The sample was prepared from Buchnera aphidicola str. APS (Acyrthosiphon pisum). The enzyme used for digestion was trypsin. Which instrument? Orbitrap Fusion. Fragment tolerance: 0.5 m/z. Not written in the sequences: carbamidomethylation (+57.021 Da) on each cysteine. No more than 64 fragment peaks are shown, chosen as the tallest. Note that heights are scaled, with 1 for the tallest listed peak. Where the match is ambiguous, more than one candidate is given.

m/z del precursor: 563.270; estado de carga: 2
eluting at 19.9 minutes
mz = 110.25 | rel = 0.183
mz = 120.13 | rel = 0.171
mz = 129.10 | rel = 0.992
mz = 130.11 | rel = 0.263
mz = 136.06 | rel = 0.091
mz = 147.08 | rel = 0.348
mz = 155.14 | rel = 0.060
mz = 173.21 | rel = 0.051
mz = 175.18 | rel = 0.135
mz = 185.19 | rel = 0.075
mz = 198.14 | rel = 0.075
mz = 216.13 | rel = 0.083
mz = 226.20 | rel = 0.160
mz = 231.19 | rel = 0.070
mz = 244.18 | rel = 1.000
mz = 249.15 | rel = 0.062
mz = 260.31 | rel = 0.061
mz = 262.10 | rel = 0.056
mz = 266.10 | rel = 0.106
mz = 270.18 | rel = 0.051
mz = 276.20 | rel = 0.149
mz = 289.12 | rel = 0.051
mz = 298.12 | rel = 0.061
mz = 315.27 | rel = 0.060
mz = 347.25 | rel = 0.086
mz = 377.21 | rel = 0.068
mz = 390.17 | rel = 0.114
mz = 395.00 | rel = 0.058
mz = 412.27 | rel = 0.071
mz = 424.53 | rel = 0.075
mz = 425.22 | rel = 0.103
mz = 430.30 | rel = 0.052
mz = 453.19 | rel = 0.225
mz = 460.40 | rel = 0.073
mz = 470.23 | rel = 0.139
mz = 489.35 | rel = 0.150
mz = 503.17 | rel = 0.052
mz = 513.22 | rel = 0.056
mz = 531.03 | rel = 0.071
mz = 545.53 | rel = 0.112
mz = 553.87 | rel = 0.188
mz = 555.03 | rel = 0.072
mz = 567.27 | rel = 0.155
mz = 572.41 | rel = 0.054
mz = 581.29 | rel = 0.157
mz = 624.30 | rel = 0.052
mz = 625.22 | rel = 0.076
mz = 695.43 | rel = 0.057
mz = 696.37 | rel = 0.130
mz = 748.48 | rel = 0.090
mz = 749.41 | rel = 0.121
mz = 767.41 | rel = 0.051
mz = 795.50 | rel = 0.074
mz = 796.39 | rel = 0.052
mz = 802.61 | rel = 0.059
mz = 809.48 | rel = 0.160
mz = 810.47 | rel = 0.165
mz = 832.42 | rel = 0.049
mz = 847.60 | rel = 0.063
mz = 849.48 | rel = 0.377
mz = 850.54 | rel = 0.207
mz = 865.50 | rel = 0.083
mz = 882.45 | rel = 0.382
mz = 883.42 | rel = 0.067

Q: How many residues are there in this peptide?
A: 9 amino acid residues.

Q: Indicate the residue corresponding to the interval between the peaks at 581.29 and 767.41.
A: Gap of 186.12 observed, consistent with residue mass 186.08 for tryptophan (W).

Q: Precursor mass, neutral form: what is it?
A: M = (m/z − 1.00728) × 2 = 1124.525 Da.

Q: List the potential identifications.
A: {"DSLHQWDPK": "99%"}

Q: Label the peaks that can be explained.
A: 110.25 -> immonium H | 129.10 -> y1-H2O | 147.08 -> y1 | 175.18 -> a2 | 185.19 -> b2-H2O | 226.20 -> y2-H2O | 244.18 -> y2 | 298.12 -> b3-H2O | 425.22 -> a4 | 453.19 -> b4 | 545.53 -> y4 | 581.29 -> b5 | 749.41 -> b6-H2O | 767.41 -> b6 | 810.47 -> y6 | 865.50 -> b7-NH3 | 882.45 -> b7 | 883.42 -> b7 isotope

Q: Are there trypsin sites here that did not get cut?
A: None present.

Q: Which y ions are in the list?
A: y1, y2, y4 and y6.